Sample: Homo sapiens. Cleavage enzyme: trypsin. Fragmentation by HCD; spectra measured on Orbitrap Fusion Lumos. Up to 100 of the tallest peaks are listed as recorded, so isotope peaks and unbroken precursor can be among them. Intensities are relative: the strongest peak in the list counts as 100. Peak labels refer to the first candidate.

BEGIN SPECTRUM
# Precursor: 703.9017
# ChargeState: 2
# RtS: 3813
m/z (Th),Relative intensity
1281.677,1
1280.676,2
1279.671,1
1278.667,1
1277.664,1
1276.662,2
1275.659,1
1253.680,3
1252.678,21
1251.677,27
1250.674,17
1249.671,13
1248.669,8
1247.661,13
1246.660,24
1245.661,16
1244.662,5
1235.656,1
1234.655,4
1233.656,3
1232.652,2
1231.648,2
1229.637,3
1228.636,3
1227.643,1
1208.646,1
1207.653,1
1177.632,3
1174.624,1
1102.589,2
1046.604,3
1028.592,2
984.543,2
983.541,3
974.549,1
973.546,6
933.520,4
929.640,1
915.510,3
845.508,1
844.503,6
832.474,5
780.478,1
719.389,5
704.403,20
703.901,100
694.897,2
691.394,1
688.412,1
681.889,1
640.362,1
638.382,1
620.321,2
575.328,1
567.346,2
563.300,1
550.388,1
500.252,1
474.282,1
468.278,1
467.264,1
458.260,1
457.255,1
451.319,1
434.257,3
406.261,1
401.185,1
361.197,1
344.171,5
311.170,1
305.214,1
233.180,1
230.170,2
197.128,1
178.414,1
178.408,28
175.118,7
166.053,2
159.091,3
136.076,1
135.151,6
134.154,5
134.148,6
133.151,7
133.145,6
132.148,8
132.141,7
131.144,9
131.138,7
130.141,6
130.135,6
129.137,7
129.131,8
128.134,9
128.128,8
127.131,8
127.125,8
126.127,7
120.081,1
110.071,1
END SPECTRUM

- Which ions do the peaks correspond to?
  175.118,y1
361.197,y2
474.282,y3
575.328,y4
688.412,y5
844.503,y7
973.546,y8
434.257,b1
563.300,b2
620.321,b3
719.389,b4
832.474,b5
933.520,b6
1046.604,b7
344.171,y2-17
457.255,y3-17
915.510,b6-18
1028.592,b7-18
406.261,a1
691.394,a4
694.897,parent-18^2
703.901,parent^2
159.091,Imm-W
305.214,tag ion
126.127,reporter ion
127.125,reporter ion
127.131,reporter ion
128.128,reporter ion
128.134,reporter ion
129.131,reporter ion
129.137,reporter ion
130.135,reporter ion
130.141,reporter ion
131.138,reporter ion
131.144,reporter ion
132.141,reporter ion
132.148,reporter ion
133.145,reporter ion
133.151,reporter ion
134.148,reporter ion
134.154,reporter ion
135.151,reporter ion
704.403,parent^2+i
845.508,y7+i
974.549,y8+i

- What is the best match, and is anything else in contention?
  (tmtpro)-EEGVLTLWR
Estimated probability: 99%

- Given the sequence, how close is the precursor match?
  The expected m/z is 703.9018, making the error -0.1 ppm.